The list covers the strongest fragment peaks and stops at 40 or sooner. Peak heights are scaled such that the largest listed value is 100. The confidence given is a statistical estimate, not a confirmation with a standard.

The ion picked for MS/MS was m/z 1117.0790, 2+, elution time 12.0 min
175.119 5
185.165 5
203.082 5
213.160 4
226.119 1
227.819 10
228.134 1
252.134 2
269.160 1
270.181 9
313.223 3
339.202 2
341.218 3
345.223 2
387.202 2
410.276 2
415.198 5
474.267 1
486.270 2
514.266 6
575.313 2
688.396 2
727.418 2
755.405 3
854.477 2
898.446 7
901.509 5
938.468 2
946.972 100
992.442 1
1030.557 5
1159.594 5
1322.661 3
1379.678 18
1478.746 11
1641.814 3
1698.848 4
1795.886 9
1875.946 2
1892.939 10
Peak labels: y1+ at 175.119, a2+ at 185.165, b2+ at 213.160, internal GAP at 226.119, internal VGA at 228.134, internal PPG at 252.134, b3+ at 270.181, a4+ at 313.223, b4+ at 341.218, y3+ at 345.223, internal PPGY at 415.198, y4+ at 474.267, internal PPGYV at 514.266, y5+ at 575.313, y6+ at 688.396, a8+ at 727.418, b8+ at 755.405, b9+ at 854.477, y17++ at 898.446, y9+ at 901.509, y18-NH3++ at 938.468, y18++ at 946.972, y10+ at 1030.557, y11+ at 1159.594, y12+ at 1322.661, y13+ at 1379.678, y14+ at 1478.746, y15+ at 1641.814, y17+ at 1795.886, y18+ at 1892.939
Best match: LVGAPPGYVGYEEGGVLTEAVR (confident)
Molecular formula: C101H157N25O32
Theoretical neutral mass: 2232.1426 Da
Precursor mass error: +0.4 ppm
Share of listed intensity explained: 89%
Cleavages seen: 16 of 21
Stretches of unproven order: L1-V2, P6-G7, G14-V16, A20-V21

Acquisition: Protease used: trypsin. Data were collected on Orbitrap Exploris 240.